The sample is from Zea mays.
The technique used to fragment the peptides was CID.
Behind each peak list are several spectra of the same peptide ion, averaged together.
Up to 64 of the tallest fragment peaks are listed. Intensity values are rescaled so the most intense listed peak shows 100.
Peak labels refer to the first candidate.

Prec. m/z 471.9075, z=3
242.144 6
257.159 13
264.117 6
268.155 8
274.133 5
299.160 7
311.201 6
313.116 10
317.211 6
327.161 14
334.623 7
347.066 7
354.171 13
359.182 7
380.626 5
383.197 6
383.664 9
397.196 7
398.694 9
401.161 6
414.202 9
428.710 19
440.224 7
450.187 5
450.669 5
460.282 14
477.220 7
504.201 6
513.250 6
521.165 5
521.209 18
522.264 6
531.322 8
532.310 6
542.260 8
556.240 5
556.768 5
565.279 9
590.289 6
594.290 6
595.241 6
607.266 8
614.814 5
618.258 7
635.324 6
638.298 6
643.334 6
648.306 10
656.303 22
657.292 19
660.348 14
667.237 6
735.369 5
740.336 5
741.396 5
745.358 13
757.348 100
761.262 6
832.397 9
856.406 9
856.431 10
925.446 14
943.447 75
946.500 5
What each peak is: 440.224 y4; 656.303 y6; 757.348 y7; 856.431 y8; 428.710 y8^2; 943.447 y9; 565.279 y11^2; 614.814 y12^2; 643.334 y13^2; 638.298 y6-18; 740.336 y7-17; 925.446 y9-18; 513.250 y10-17^2; 556.768 y11-17^2; 354.171 b5-18; 274.133 int(SVS)
Peptide call: AGGVSVSVTTDHGAR
Confidence: 99%
Mods: none; Calculated mass: 1412.7008 Da